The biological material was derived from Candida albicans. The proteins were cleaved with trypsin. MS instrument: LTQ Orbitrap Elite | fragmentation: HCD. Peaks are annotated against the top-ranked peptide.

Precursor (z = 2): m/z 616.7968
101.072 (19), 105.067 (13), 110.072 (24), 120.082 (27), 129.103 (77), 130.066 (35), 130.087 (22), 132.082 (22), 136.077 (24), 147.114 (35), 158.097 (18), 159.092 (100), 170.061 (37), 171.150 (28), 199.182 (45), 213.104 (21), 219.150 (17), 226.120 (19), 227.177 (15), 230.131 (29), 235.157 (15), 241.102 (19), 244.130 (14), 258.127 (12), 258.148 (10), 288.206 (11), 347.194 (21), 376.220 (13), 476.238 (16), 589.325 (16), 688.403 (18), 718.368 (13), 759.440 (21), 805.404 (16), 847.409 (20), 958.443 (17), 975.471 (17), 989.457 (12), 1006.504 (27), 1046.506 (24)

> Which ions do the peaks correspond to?
imm. Q 101.072
y1-H2O 129.103
y1-NH3 130.087
y1 147.114
imm. W 159.092
a2 230.131
b2 258.127
y2-H2O 258.148
y3 347.194
y4 476.238
y5 589.325
y6 718.368
y7 847.409
y8-NH3 958.443
y8 975.471
y9 1046.506

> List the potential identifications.
WAQEELEAEK (confidence 99%)

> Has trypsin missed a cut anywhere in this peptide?
Zero missed sites.

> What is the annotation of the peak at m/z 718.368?
At m/z 718.368: y6, corresponding to the last 6 residues (ELEAEK), charge 1+.

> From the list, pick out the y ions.
y1, y3, y4, y5, y6, y7, y8 and y9.